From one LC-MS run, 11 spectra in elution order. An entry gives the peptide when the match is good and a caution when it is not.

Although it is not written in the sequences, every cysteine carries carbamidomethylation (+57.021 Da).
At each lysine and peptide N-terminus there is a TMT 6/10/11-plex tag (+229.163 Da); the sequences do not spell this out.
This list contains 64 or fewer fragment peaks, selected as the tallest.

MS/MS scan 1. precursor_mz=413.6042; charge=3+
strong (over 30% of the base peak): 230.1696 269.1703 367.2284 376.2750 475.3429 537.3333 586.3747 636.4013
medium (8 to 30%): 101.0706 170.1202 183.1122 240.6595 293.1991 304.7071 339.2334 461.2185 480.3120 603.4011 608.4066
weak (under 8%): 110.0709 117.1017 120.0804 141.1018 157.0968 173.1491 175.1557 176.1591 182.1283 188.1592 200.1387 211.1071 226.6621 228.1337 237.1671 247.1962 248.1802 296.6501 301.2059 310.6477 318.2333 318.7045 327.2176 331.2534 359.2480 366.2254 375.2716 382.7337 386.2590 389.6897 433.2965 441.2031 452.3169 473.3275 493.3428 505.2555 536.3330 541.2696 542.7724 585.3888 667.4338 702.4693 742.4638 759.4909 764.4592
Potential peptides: none found

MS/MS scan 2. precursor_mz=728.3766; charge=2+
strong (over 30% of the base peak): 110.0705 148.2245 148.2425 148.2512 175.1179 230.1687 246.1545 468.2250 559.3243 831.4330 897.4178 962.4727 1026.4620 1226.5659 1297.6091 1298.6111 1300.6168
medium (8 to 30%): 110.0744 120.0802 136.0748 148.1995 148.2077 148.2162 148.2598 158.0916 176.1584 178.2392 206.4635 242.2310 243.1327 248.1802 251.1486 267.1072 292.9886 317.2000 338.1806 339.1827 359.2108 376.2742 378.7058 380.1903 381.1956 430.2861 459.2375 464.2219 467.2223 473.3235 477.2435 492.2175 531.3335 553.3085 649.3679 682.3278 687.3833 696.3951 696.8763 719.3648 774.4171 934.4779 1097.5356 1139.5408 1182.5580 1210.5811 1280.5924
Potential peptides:
  SIEQSGMYGVR (prob. 99%)
Bonds covered: 9 of 10 | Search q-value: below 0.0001 | Source protein: CEBPZ opposite strand (CEBPZOS, A0ABI7XIB9)
Peak assignments: 175.1179 y1, 682.3278 y6, 897.4178 y8, 1026.4620 y9, 1139.5408 y10, 317.2000 b1, 430.2861 b2, 559.3243 b3, 687.3833 b4, 774.4171 b5, 831.4330 b6, 962.4727 b7, 1182.5580 b9, 158.0916 y1-NH3, 477.2435 y4-NH3, 531.3335 a3, 934.4779 a7, 719.3648 precursor-H2O++, 136.0748 Imm-Y, 230.1687 cleaved tag

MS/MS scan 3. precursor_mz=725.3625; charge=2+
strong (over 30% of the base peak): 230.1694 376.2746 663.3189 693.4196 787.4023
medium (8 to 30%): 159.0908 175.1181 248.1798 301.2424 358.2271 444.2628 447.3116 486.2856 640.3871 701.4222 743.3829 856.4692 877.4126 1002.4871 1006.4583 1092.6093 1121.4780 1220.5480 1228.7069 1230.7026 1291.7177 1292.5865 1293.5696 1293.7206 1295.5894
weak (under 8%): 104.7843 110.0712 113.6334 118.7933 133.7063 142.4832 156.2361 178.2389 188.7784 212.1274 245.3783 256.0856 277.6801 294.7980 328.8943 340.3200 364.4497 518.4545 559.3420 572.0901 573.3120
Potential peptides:
  VDEVDSQSWR (prob. 99%)
Bonds covered: 6 of 9 | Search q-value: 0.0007 | Source protein: Calponin-homology (CH) domain-containing protein (FLNB, A0ABI7YC43)
Peak assignments: 175.1181 y1, 663.3189 y5, 877.4126 y7, 1006.4583 y8, 1121.4780 y9, 444.2628 b2, 573.3120 b3, 787.4023 b5, 1002.4871 b7, 301.2424 a1, 159.0908 Imm-W, 230.1694 cleaved tag

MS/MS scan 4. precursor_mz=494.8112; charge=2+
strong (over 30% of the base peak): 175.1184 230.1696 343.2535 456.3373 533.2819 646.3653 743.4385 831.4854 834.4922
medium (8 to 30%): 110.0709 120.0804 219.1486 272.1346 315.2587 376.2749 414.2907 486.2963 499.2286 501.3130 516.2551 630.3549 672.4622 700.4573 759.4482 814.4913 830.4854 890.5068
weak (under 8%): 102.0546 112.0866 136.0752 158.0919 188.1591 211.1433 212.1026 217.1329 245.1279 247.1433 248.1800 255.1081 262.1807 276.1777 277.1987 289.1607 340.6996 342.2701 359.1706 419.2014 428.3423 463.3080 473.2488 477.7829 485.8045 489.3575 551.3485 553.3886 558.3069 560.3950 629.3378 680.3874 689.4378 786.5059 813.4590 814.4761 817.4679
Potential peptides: none found

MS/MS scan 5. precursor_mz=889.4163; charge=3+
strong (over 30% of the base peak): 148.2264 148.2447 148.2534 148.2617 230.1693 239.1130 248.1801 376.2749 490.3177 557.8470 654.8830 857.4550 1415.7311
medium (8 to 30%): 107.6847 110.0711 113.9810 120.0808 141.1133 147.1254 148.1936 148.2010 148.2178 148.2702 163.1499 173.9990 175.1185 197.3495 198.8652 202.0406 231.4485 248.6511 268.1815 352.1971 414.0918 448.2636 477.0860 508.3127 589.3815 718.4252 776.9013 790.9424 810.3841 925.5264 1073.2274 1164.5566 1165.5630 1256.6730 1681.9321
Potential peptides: not identified

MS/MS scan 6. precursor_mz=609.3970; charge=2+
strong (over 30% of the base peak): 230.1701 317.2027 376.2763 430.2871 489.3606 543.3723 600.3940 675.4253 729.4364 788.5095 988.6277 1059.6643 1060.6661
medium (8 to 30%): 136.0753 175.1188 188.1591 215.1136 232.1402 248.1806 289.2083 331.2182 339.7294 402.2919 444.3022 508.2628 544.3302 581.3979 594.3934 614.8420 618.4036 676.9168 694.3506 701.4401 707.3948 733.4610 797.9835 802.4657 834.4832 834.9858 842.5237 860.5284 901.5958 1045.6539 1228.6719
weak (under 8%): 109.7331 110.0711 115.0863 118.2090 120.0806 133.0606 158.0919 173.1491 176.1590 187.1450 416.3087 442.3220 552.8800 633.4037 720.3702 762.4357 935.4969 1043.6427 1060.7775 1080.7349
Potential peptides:
  SILGELK (prob. 90%)
Bonds covered: 6 of 6 | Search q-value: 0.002 | Source protein: X-prolyl aminopeptidase 1 (XPNPEP1, A0ABI7W044)
Peak assignments: 376.2763 y1, 489.3606 y2, 618.4036 y3, 675.4253 y4, 788.5095 y5, 901.5958 y6, 317.2027 b1, 430.2871 b2, 543.3723 b3, 600.3940 b4, 729.4364 b5, 842.5237 b6, 289.2083 a1, 402.2919 a2, 701.4401 a5, 230.1701 cleaved tag

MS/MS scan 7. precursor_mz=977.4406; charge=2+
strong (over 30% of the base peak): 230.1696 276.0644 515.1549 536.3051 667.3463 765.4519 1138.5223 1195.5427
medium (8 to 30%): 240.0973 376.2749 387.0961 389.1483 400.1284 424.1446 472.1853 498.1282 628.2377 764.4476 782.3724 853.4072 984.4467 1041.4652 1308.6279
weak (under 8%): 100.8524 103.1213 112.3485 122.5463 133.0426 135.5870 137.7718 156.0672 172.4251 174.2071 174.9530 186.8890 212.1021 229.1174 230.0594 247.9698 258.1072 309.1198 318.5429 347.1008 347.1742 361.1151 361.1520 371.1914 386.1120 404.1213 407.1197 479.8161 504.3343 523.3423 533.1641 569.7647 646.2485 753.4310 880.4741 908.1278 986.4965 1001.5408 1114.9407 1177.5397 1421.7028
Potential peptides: no reliable match

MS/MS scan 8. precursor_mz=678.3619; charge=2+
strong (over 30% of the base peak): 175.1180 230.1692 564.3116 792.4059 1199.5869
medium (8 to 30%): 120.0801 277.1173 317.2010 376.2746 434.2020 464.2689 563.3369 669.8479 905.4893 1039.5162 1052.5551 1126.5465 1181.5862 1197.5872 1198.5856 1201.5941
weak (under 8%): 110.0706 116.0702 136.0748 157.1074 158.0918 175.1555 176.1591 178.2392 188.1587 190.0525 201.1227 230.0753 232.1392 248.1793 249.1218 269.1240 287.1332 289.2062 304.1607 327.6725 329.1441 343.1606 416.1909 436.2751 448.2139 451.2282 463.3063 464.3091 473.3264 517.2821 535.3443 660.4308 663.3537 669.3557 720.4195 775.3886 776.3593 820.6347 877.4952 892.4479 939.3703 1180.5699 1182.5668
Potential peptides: unidentified

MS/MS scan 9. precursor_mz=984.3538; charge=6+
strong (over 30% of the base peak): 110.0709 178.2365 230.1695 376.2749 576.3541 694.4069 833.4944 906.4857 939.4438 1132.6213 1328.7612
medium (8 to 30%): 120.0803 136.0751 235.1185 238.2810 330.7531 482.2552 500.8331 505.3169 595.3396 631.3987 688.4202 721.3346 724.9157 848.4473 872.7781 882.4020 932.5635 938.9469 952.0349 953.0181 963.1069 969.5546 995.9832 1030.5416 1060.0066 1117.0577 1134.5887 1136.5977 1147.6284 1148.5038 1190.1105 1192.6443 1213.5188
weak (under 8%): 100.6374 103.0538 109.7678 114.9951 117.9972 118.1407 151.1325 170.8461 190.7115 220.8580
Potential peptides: no peptide assigned

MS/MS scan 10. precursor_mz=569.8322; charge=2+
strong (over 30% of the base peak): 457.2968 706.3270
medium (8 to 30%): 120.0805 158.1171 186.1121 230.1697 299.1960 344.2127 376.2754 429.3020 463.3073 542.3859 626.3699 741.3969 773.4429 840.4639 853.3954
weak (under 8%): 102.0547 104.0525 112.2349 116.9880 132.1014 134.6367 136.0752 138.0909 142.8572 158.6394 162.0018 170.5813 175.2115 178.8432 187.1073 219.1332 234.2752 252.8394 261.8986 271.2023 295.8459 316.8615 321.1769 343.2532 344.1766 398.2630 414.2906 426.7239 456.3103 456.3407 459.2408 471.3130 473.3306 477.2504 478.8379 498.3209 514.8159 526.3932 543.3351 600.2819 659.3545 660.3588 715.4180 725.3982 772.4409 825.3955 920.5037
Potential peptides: no confident match

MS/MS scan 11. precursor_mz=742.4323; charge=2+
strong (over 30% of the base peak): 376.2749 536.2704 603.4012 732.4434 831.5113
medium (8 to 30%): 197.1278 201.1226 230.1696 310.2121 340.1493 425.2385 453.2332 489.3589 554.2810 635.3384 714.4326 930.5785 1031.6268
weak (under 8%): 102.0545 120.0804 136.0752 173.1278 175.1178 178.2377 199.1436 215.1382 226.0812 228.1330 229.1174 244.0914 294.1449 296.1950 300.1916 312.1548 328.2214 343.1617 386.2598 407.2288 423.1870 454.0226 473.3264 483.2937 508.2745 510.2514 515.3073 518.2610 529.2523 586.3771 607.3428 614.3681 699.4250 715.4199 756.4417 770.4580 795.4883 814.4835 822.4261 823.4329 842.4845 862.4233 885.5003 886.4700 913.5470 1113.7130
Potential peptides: no reliable match

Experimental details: Sample species: Felis catus. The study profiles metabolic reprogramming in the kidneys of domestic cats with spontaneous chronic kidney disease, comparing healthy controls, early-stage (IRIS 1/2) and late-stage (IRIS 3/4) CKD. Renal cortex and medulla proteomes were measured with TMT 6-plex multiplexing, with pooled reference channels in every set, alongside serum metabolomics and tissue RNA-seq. Recorded for this sample: material: kidney cortex. The peptides come from proteins digested with trypsin. The data come from Orbitrap Fusion Lumos.